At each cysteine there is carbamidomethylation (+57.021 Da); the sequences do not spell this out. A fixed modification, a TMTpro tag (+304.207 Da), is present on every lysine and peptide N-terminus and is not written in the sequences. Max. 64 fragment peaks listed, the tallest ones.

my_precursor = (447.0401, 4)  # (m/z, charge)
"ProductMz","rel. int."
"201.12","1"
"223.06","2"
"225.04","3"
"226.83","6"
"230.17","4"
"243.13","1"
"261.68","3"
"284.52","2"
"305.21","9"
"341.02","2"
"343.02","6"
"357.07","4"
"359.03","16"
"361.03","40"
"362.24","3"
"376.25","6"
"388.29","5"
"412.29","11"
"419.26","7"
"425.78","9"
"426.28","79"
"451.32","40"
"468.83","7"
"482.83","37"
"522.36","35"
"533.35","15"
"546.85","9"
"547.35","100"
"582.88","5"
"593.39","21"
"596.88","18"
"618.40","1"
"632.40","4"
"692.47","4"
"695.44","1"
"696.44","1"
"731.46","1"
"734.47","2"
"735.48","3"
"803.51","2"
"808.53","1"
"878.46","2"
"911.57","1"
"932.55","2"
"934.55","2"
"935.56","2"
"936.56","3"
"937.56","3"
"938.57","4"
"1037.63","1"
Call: NKLEVAAK
Est. probability: 99%
Close rivals: none
Modifications: only the fixed ones; Formula: C62[13C]21H144N14[15N]6O21; Error: -1.6 ppm; Explained intensity: 65%; Protein's organism: Bdellovibrio bacteriovorus; Neutral mass: 1784.131 Da; Residues whose order the peaks leave open: none
Annotation: y1 451.32, y2 522.36, y2^2 261.68, y3 593.39, y4 692.47, b1 419.26, b2^2 426.28, b3^2 482.83, b4^2 547.35, b5^2 596.88, b6^2 632.40, internal-LE 243.13, cleaved tag 305.21

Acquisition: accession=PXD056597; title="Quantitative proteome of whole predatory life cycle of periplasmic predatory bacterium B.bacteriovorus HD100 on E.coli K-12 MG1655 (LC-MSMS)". Derived from Bdellovibrio bacteriovorus HD100. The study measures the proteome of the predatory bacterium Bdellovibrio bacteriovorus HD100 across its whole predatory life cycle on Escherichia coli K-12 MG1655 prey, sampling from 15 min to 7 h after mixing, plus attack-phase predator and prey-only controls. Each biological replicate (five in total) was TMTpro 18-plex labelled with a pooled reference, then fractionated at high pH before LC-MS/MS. Sample details: strain: HD100 and K-12 MG1655; material: cell pellet; genotype: wild type; medium: Ca/HEPES buffer. Digestion was done with trypsin. Run on Orbitrap Fusion Lumos.